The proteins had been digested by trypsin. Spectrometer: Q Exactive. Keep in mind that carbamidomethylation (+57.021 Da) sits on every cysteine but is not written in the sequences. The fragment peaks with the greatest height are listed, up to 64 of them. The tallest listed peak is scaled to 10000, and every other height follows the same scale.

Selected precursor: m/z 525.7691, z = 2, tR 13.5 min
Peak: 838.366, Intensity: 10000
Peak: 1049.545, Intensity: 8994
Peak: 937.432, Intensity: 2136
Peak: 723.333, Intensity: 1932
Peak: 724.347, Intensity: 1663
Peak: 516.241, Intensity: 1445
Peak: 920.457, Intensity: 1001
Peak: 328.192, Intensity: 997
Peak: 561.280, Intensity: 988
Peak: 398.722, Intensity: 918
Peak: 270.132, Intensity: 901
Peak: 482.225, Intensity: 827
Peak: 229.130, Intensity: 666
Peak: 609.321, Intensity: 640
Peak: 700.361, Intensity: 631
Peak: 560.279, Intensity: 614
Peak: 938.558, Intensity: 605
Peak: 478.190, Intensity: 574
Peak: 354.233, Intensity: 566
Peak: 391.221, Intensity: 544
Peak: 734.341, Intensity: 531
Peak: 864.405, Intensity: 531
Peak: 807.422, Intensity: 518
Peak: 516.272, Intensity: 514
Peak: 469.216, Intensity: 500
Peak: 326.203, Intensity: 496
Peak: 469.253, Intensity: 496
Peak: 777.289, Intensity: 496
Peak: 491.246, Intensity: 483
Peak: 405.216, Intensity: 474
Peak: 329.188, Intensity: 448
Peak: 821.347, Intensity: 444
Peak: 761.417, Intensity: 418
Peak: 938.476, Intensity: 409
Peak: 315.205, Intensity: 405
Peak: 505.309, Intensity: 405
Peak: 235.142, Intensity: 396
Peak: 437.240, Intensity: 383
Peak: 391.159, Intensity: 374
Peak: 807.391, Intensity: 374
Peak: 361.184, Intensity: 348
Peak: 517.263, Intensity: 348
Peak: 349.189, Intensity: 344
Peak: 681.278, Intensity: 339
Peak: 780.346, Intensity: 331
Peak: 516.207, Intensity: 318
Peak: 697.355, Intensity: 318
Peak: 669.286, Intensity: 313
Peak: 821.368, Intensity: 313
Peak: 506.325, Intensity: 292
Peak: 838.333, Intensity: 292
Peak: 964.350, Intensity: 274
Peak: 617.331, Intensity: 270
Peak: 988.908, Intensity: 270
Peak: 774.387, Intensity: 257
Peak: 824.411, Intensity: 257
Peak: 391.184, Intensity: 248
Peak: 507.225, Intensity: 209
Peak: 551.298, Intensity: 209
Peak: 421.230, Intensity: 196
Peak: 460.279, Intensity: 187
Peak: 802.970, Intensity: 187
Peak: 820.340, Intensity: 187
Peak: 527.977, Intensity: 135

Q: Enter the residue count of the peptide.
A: It has 9 residues.

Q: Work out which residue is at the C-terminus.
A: R (arginine).

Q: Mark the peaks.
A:
y3+: 361.184
y5+: 560.279
y6+: 723.333
y7+: 838.366
y8+: 937.432
y8++: 469.216
b3+: 328.192
b4+: 491.246
y2-NH3+: 229.130
y7-NH3+: 821.347
int. DYQA: 478.190

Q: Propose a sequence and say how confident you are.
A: IVDYQADAR
Assignment confidence: 95%

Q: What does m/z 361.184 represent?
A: The peak at m/z 361.184 comes from y3+, that is, the last 3 residues (DAR), charge 1+.